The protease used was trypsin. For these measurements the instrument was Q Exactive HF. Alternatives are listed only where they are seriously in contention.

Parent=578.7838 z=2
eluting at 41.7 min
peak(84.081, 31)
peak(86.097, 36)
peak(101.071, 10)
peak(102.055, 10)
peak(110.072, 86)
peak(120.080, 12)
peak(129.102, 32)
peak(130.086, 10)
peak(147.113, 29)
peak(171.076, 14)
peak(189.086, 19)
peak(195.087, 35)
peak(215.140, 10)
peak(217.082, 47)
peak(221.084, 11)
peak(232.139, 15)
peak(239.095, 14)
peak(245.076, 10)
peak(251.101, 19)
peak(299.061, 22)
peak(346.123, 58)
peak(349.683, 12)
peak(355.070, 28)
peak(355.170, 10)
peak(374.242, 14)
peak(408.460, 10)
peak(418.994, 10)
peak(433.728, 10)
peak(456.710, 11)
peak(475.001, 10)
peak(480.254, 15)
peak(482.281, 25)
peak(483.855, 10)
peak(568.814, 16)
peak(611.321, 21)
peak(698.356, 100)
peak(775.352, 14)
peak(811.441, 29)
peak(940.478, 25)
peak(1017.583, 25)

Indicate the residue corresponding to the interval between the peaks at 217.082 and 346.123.
The separation is 129.041, consistent with glutamate (E) at residue mass 129.043.

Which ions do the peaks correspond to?
y2 +GR = 232.139, y4 +HL = 482.281, y5 +E = 611.321, y6 +S = 698.356, y6²⁺ = 349.683, y7 +I = 811.441, y8 +E = 940.478, b2 +TD = 217.082, b3 +E = 346.123, a2 = 189.086, internal-DE = 245.076, Imm-L/I = 86.097, Imm-E = 102.055, Imm-H = 110.072

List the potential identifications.
TDEISEHLGR
Chance of being right: 0.99

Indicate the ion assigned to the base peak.
The identity of the m/z 698.356 peak is y6: the last 6 residues (SEHLGR), charge 1+.